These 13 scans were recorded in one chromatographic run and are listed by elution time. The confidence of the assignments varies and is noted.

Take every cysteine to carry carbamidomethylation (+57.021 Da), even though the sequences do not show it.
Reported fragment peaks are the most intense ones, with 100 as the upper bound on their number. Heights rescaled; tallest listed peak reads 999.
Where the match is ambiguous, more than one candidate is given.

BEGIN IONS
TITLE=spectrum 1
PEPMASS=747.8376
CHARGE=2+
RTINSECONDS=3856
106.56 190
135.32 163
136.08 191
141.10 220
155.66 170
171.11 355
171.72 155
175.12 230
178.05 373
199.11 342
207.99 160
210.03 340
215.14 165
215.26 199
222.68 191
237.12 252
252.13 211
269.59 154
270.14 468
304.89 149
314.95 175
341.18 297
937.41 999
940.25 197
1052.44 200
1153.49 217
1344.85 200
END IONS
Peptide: TPAATDPSFSSPCR as its M+1 isotope
Certainty: probable, 90%
Other possibilities: none
Modified residues: only the fixed ones; Formula: C62H96N18O23S; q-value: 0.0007
Peak assignments:
y8 937.41
b3 270.14
a2 171.11
b2 199.11
b4 341.18
y1 175.12
y10 1153.49
b3-H2O 252.13
y9 1052.44

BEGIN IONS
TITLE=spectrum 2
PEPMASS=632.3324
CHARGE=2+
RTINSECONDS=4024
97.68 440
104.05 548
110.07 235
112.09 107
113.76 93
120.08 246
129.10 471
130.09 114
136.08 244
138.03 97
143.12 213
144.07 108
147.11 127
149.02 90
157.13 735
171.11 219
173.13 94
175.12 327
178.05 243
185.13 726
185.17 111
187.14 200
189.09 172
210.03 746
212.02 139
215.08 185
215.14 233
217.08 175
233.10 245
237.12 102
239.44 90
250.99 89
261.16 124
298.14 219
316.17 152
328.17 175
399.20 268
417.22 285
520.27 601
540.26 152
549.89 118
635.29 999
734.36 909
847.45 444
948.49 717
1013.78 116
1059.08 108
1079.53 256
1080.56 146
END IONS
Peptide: ALMTLVN(+0.98)GKCR
Certainty: confident, 99%
Other possibilities: none
Modified residues: deamidation on N7; Formula: C52H94N16O16S2; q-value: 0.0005
Peak assignments:
y5 635.29
y6 734.36
a2 157.13
b2 185.13
y8 948.49
y4 520.27
immonium M 104.05
y7 847.45
y1 175.12
b4 417.22
b4-H2O 399.20
y9 1079.53
internal MT 233.10
internal TL 215.14
internal TL-CO 187.14
internal MT-H2O 215.08
b3 316.17
y9(2+) 540.26
immonium R-NH3 112.09

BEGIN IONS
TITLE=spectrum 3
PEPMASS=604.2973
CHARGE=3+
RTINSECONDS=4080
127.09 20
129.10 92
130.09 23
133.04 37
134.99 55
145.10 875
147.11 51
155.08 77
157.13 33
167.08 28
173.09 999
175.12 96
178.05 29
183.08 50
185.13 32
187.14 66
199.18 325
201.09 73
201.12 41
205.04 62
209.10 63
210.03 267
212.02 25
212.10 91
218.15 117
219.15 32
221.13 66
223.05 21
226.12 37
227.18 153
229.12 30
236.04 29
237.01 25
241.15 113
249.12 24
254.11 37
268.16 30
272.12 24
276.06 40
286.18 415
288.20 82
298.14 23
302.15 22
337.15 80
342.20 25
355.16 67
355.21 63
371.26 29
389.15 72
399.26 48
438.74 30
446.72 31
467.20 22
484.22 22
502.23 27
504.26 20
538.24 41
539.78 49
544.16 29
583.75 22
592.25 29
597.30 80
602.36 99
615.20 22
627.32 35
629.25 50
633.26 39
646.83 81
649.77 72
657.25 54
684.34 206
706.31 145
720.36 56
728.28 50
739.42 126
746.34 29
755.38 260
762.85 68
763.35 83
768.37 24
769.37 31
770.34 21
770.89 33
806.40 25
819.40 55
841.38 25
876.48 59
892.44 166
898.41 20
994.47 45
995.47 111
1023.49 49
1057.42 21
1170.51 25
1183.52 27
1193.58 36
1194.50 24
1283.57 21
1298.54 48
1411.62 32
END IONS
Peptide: TALILDCMHAGGNTHAK as its M+1 isotope
Certainty: confident, 99%
Other possibilities: none
Modified residues: only the fixed ones; Formula: C75H124N24O24S2; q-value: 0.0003
Peak assignments:
b2 173.09
a2 145.10
b3 286.18
internal LI-CO 199.18
y8 755.38
y7 684.34
y9 892.44
internal LI 227.18
y13(2+) 706.31
y2 218.15
y1-H2O 129.10
y14(2+) iso1 763.35
b2-H2O 155.08
y12(2+) 649.77
internal LDC 389.15
y14(2+) 762.85
internal HA 209.10
y3 355.21
y15(2+) 819.40
y1 147.11
y12 1298.54
b4 399.26
y2-NH3 201.12
internal DC 276.06
immonium C(cam) 133.04
y6 627.32
internal AL-CO 157.13
y13 1411.62
internal AL 185.13
y9(2+) 446.72
b3-H2O 268.16
internal LD 229.12
y11(2+) 592.25
a4 371.26
internal DCMH 544.16
internal ILDC 502.23
internal ILD 342.20
y1-NH3 130.09
y11-NH3(2+) 583.75

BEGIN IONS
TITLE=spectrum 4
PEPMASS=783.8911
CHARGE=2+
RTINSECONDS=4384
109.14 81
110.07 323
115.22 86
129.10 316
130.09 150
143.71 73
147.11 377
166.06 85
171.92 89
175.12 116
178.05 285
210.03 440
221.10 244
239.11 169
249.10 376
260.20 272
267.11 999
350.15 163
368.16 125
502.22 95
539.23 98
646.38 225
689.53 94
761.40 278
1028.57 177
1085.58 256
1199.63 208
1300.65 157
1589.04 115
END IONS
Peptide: EHTNGPGIN(+0.98)GLSEIK
Certainty: confident, 99%
Other possibilities: none
Modified residues: deamidation on N9; Formula: C66H107N19O25; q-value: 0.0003
Peak assignments:
b2 267.11
y1 147.11
b2-H2O 249.10
immonium H 110.07
y1-H2O 129.10
y7 761.40
y2 260.20
y11 1085.58
y6 646.38
y12 1199.63
y10 1028.57
a2 239.11
b3-H2O 350.15
y13 1300.65
y1-NH3 130.09
b3 368.16
b5 539.23

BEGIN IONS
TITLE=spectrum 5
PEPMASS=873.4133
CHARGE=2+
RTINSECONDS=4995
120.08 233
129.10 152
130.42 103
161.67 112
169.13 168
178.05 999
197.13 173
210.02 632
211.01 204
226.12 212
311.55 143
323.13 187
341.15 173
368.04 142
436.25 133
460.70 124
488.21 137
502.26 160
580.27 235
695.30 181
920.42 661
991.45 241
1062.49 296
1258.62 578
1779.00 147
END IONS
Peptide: FDGPAPVAAPQN(+0.98)MNSTK
Certainty: likely, 80%
Other possibilities: FDGPAPVAAPQNMN(+0.98)STK [unlikely, 5%]
Peak assignments under the best match:
y8 920.42
y12 1258.62
y10 1062.49
y9 991.45
y5 580.27
immonium F 120.08
internal GPA 226.12
y6 695.30
internal PQN(+0.98) 341.15
y1-H2O 129.10
b5 488.21
internal PAPVA 436.25

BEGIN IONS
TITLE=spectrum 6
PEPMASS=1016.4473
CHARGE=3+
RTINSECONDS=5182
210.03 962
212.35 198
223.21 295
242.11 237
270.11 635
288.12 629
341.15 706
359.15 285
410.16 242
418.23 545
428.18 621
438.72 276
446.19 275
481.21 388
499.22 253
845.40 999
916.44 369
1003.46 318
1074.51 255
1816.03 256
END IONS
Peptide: DATASASEASGLDGTGGGSGWHASAPNTDAAEK as its M+1 isotope
Certainty: probable, 90%
Other possibilities: none
Modified residues: none; Formula: C123H188N38O53; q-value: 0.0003
Peak assignments:
y8 845.40
b4-H2O 341.15
b3-H2O 270.11
b3 288.12
b5-H2O 428.18
y4 418.23
y9 916.44
y10 1003.46
b4 359.15
b5 446.19
y11 1074.51
b6-H2O 499.22

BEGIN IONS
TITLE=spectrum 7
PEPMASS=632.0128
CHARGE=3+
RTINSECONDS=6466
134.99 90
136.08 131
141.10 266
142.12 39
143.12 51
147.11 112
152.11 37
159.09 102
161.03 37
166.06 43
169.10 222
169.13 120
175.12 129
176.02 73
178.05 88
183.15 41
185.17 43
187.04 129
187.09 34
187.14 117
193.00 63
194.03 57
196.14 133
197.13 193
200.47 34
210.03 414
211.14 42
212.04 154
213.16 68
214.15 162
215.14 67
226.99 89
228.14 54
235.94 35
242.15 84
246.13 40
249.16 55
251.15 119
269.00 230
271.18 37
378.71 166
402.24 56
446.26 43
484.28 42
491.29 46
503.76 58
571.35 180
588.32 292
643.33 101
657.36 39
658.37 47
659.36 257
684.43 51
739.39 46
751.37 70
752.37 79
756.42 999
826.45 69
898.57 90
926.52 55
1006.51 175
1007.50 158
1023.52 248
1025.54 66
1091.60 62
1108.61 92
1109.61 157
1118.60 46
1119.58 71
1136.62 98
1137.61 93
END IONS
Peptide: QLAPRDSPTGIPAWNRL as its M+2 isotope
Certainty: probable, 90%
Other possibilities: none
Modified residues: none; Formula: C84H134N26O24; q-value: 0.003
Peak assignments:
y6 756.42
y4 588.32
y5 659.36
b10 1023.52
y6(2+) 378.71
a2 214.15
immonium W 159.09
b2 242.15
b7-NH3 iso1 752.37
b11-NH3 1119.58
b7-NH3 751.37
y3 402.24
y8 926.52
b11-H2O 1118.60
y6-NH3 739.39
y2-NH3 271.18

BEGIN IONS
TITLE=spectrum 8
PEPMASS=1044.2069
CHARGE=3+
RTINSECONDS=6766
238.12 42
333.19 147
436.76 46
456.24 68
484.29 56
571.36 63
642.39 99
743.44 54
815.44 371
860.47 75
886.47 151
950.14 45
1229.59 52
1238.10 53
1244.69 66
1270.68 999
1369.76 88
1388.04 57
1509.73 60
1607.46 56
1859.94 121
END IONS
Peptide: RSTLLATAQESEETTAAVPSSLAPVSANTAR as its M+1 isotope
Certainty: possible, 60%
Other possibilities: none
Peak assignments:
y13 1270.68
y8 815.44
y9 886.47
b18 1859.94
b6 642.39
y14 1369.76
internal PSSLA 456.24
b5 571.36
b7 743.44

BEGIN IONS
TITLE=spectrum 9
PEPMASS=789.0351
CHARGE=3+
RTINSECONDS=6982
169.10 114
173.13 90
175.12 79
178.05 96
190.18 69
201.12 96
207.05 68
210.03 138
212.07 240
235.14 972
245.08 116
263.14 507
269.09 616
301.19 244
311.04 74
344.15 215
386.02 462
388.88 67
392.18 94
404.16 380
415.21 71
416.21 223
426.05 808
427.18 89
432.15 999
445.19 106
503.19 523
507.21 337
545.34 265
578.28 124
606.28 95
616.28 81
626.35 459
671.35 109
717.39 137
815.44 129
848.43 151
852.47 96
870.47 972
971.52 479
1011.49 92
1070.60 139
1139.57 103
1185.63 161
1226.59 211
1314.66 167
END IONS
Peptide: N(-17.03)NGYAISTPTHSQYMGDGILSR
Certainty: unlikely, 35%
Other possibilities: NN(-17.03)GYAISTPTHSQYMGDGILSR [unlikely, 35%]
Peak assignments under the best match:
b4 432.15
b3 269.09
b5 503.19
a4 404.16
y5 545.34
b2 212.07
y11 1226.59
y8 848.43
y7 717.39
y9 1011.49
b6 616.28
y1 175.12

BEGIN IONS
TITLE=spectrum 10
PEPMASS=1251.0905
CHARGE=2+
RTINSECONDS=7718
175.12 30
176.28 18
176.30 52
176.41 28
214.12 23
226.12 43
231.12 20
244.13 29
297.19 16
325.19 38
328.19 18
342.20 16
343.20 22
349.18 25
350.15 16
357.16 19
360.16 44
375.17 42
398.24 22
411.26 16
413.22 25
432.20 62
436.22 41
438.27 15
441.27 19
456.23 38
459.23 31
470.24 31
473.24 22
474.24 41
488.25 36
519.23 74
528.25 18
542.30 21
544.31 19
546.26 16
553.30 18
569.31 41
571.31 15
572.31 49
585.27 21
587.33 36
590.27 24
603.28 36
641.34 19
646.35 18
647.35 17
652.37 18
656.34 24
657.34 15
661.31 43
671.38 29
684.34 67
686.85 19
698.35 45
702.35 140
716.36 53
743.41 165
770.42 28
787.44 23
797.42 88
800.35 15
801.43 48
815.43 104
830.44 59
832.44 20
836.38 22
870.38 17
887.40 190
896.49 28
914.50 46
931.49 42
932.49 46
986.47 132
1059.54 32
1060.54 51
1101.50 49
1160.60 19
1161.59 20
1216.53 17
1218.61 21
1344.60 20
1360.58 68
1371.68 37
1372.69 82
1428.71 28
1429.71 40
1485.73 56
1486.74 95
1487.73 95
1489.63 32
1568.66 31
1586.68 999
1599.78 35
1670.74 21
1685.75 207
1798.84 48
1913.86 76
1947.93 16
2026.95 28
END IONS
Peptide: VGSVMLDIVPEGSDDVPEAASPCR as its M+1 isotope
Certainty: confident, 99%
Other possibilities: none
Modified residues: only the fixed ones; Formula: C104H170N28O39S2; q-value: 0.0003
Peak assignments:
y15 1586.68
y16 1685.75
y8 887.40
b7 702.35
y9 986.47
b8 815.43
b8-H2O 797.42
y18 1913.86
y4 519.23
y13 1360.58
b7-H2O 684.34
y3 432.20
y10 1101.50
y17 1798.84
b9 914.50
internal MLD 360.16
b3-H2O 226.12
y6 661.31
internal GSVM 375.17
b5 474.24
b6-H2O 569.31
b4-H2O 325.19
b5-H2O 456.23
b6 587.33
y14 1489.63
y15-H2O 1568.66
internal VMLD 459.23
y1 175.12
b3 244.13
y19 2026.95
b9-H2O 896.49
y5 590.27
a8 787.44
b4 343.20
internal VM 231.12
internal LDIV 441.27
internal DIV 328.19
y11 1216.53
y8-NH3 870.38
internal LDI 342.20

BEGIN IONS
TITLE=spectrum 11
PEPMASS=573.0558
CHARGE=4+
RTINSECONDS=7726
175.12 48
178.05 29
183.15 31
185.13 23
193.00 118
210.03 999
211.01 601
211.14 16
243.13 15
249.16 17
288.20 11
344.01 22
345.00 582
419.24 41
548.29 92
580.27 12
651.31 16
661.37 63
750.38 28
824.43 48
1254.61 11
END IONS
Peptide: ALEEHAVFGKGDPLYLEMLR as its M+1 isotope
Certainty: probable, 90%
Other possibilities: none
Modified residues: none; Formula: C104H162N26O30S; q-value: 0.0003
Peak assignments:
y4 548.29
y5 661.37
y1 175.12
y6 824.43
y3 419.24
b7 750.38
b2 185.13
b6 651.31
b5 580.27
b12 1254.61
y2 288.20

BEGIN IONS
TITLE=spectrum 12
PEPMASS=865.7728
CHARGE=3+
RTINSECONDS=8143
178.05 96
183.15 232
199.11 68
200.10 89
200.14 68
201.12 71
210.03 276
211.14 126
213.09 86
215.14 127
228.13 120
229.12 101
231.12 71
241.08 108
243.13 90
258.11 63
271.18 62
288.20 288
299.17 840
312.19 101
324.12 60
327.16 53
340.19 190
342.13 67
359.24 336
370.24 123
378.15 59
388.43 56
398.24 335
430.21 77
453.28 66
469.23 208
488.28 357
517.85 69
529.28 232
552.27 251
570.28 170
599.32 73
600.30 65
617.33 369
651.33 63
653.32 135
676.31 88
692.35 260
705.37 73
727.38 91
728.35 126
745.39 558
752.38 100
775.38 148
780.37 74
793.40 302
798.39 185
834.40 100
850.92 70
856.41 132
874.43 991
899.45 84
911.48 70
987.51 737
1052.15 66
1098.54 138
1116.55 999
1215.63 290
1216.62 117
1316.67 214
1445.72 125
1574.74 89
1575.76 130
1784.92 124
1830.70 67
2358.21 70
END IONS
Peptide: VAQVMYTP(+15.99)IEETVELEQEEALR as its M+2 isotope
Certainty: probable, 85%
Other possibilities: none
Modified residues: oxidation on P8; Formula: C112H181N27O41S
Peak assignments:
y9 1116.55
y7 874.43
b3 299.17
y8 987.51
y6 745.39
y5 617.33
y4 488.28
y3 359.24
b4 398.24
b7 793.40
y10 1215.63
y2 288.20
b6 692.35
b5 529.28
y11 1316.67
b7-H2O 775.38
y7-H2O 856.41
internal IE-CO 215.14
y6-NH3 728.35
y12 1445.72
a4 370.24
internal QV 228.13
internal VE 229.12
y6-H2O 727.38
internal IE 243.13
y13 1574.74
internal AQ 200.10
internal AQVM 430.21
y5-H2O 599.32
internal TV 201.12
internal VM 231.12
internal QV-CO 200.14
y5-NH3 600.30
internal EQ 258.11
a3 271.18

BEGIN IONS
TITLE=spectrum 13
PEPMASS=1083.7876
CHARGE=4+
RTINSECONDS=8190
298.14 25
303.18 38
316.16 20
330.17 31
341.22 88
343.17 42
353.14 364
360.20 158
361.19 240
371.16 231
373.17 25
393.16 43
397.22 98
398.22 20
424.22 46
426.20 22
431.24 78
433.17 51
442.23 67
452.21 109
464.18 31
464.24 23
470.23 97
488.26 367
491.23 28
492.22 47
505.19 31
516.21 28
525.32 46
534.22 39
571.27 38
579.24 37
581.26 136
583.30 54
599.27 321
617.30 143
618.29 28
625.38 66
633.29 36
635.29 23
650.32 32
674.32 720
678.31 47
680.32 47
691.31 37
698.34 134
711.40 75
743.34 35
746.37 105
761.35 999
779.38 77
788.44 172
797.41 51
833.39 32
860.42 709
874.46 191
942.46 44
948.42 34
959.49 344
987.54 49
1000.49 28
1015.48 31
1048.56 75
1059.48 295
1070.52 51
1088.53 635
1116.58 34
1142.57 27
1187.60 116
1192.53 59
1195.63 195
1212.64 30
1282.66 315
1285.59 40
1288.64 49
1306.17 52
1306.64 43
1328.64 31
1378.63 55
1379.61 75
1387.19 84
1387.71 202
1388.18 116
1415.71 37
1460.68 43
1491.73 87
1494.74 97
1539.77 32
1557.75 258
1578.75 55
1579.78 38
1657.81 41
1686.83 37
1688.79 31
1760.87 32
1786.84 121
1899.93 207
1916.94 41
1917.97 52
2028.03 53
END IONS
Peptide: VQIAGRYPYFSPDYEIKPWIWYPGDTVEVVSGEGAGQR as its M+2 isotope
Certainty: confident, 99%
Other possibilities: none
Modified residues: none; Formula: C202H289N49O58; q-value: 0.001
Peak assignments:
y8 761.35
y7 674.32
y9 860.42
y11 1088.53
y5 488.26
y10 959.49
internal PGDTVE 599.27
b11 1282.66
y16 1557.75
internal PGDT 371.16
b16 1899.93
b22(2+) iso1 1387.71
b10 1195.63
b7 788.44
y3 360.20
y6 617.30
b15 1786.84
y12 1187.60
internal PWIWY 746.37
internal PWI 397.22
internal PGDTV 470.23
b13 1494.74
b3 341.22
b22(2+) 1387.19
y4 431.24
y16(2+) 779.38
b9 1048.56
b6 625.38
internal PWIW 583.30
b17 2028.03
y11-H2O 1070.52
internal YPGD 433.17
internal IKPW 525.32
y10-NH3 942.46
b14 1657.81
y2 303.18
y8-H2O 743.34
internal TVE 330.17
internal PDYE 505.19
internal GDTV 373.17

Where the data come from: The study covers Leishmania tarentolae and Trypanosoma cruzi cruzi. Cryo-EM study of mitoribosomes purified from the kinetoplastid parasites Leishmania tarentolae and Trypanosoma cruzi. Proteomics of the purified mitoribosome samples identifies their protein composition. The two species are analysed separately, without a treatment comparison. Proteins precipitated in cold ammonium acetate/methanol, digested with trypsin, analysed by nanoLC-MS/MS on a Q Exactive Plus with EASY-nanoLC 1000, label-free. The sample was digested using trypsin. Frag. method: HCD.